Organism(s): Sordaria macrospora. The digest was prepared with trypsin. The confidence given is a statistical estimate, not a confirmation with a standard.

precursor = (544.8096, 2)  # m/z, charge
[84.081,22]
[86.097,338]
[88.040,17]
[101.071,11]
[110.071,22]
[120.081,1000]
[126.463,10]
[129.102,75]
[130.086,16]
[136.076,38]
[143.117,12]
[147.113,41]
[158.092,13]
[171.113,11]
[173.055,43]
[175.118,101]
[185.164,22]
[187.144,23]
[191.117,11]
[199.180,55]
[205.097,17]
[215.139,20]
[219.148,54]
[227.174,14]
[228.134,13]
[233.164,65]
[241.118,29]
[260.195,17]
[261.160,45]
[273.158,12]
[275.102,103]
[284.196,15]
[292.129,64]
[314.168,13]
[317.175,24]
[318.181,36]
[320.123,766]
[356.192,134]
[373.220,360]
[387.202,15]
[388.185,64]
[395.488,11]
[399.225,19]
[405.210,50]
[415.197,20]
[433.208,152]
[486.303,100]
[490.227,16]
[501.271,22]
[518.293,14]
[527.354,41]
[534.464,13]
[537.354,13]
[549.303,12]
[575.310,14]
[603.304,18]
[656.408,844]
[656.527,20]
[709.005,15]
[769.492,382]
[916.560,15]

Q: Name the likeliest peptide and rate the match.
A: DGFLLGIPTR
Posterior probability: 0.99

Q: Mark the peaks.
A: 175.118 y1 | 373.220 y3 | 486.303 y4 | 656.408 y6 | 769.492 y7 | 916.560 y8 | 173.055 b2 | 320.123 b3 | 433.208 b4 | 158.092 y1-17 | 356.192 y3-17 | 415.197 b4-18 | 88.040 a1 | 292.129 a3 | 405.210 a4 | 143.117 int. LG-28 | 171.113 int. LG | 199.180 int. LL-28 | 205.097 int. GF | 227.174 int. LL | 233.164 int. FL-28 | 261.160 int. FL | 284.196 int. LLG | 318.181 int. GFL | 86.097 Imm-L/I | 120.081 Imm-F

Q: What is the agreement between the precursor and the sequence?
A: Compared with the calculated m/z (544.8086), the error amounts to +1.9 ppm.

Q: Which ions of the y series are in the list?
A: y1, y3, y4, y6, y7 and y8.

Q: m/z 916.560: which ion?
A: The ion y8 gives the peak at m/z 916.560; it corresponds to the last 8 residues (FLLGIPTR), charge 1+.